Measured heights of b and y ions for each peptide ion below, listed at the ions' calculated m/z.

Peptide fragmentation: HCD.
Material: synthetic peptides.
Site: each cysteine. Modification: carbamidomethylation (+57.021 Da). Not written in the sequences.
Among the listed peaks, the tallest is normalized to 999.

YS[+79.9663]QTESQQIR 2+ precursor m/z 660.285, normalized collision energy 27
'175.119','270' (y1)
'288.203','160' (y2)
'331.069','90' (b2)
'416.262','210' (y3)
'431.225','40' (y7++)
'459.128','20' (b3)
'495.254','40' (y8++)
'544.320','220' (y4)
'560.175','20' (b4)
'631.352','879' (y5)
'689.218','20' (b5)
'760.395','719' (y6)
'861.442','999' (y7)
'989.501','170' (y8)
'1156.499','60' (y9)

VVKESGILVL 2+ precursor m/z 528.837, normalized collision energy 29
'132.102','230' (y1)
'199.144','100' (b2)
'231.170','490' (y2)
'327.239','20' (b3)
'344.254','20' (y3)
'357.213','60' (b7++)
'413.755','200' (b8++)
'456.282','40' (b4)
'463.289','30' (b9++)
'543.314','20' (b5)
'600.335','50' (b6)
'713.419','629' (b7)
'826.503','999' (b8)
'858.529','140' (y8)
'925.572','120' (b9)
'957.598','20' (y9)

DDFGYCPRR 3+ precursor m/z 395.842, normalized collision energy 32
'175.119','619' (y1)
'214.640','30' (y3++)
'231.061','120' (b2)
'294.655','100' (y4++)
'376.187','200' (y5++)
'404.698','999' (y6++)
'428.273','80' (y3)
'478.232','589' (y7++)
'535.745','40' (y8++)
'588.303','40' (y4)

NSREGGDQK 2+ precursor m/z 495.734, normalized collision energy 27
'147.113','131' (y1)
'275.171','394' (y2)
'487.226','421' (b4)
'716.296','999' (b7)
'844.354','184' (b8)

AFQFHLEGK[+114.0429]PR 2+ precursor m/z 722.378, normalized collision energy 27
'175.119','90' (y1)
'219.113','130' (b2)
'272.172','260' (y2)
'347.171','440' (b3)
'475.762','490' (y7++)
'494.240','100' (b4)
'549.296','350' (y8++)
'571.331','390' (y4)
'613.325','310' (y9++)
'631.299','340' (b5)
'686.860','140' (y10++)
'700.374','889' (y5)
'744.383','330' (b6)
'813.458','989' (y6)
'873.425','310' (b7)
'930.447','90' (b8)
'950.517','999' (y7)
'1097.585','490' (y8)
'1172.585','210' (b9)
'1225.644','120' (y9)

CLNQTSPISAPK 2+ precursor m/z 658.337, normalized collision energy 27
'147.113','40' (y1)
'244.166','589' (y2)
'274.122','839' (b2)
'315.203','160' (y3)
'388.165','380' (b3)
'402.235','280' (y4)
'464.759','10' (y9++)
'515.319','20' (y5)
'516.224','210' (b4)
'521.780','100' (y10++)
'578.322','30' (y11++)
'612.372','450' (y6)
'617.271','120' (b5)
'699.404','599' (y7)
'704.303','50' (b6)
'800.451','779' (y8)
'914.440','30' (b8)
'928.510','350' (y9)
'1001.472','20' (b9)
'1042.553','999' (y10)
'1072.509','40' (b10)
'1155.637','30' (y11)

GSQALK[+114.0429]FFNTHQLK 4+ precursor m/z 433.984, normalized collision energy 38
'145.061','500' (b2)
'147.113','909' (y1)
'260.197','350' (y2)
'263.161','220' (y4++)
'273.119','260' (b3)
'313.685','190' (y5++)
'344.156','390' (b4)
'370.706','210' (y6++)
'388.255','519' (y3)
'444.240','320' (y7++)
'457.241','60' (b5)
'517.775','370' (y8++)
'525.314','839' (y4)
'626.362','649' (y5)
'740.405','999' (y6)
'887.473','699' (y7)
'1034.542','350' (y8)